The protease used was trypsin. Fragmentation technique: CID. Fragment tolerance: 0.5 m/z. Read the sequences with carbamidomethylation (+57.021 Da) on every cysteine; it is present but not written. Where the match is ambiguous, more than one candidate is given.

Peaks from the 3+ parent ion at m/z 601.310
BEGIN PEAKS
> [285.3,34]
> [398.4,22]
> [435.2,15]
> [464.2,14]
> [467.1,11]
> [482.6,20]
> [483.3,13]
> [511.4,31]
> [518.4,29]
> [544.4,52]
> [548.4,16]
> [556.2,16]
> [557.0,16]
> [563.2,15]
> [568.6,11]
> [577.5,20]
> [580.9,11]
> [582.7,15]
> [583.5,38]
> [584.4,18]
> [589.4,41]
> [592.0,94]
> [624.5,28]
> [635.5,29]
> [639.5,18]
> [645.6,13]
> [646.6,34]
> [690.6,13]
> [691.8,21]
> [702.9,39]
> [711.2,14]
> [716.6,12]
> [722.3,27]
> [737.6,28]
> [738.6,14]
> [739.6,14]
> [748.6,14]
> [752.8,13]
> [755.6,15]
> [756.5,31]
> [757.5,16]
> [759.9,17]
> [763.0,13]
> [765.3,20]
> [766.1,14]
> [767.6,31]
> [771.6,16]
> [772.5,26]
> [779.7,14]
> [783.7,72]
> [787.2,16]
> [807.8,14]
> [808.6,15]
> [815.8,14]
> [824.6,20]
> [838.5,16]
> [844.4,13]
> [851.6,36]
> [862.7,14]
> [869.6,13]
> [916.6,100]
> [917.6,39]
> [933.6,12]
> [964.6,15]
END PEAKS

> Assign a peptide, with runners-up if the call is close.
HNLEIDELAQQLNEK(+8)
Estimated confidence: confident, 99%

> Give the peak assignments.
589.4 -> b5-H2O or y10-H2O++, 702.9 -> b12++, 851.6 -> b7, 646.6 -> b11++, 767.6 -> y6, 511.4 -> y4, 518.4 -> b9++, 398.4 -> y3, 639.5 -> y5, 838.5 -> y7, 582.7 -> b10++, 964.6 -> b8

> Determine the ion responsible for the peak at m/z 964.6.
The ion observed at m/z 964.6 is b8. It represents the first 8 residues (HNLEIDEL), charge 1+.

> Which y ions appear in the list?
y3, y4, y5, y6 and y7.

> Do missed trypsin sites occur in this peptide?
No site was missed.

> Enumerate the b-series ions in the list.
b7, b8, b9, b10, b11 and b12.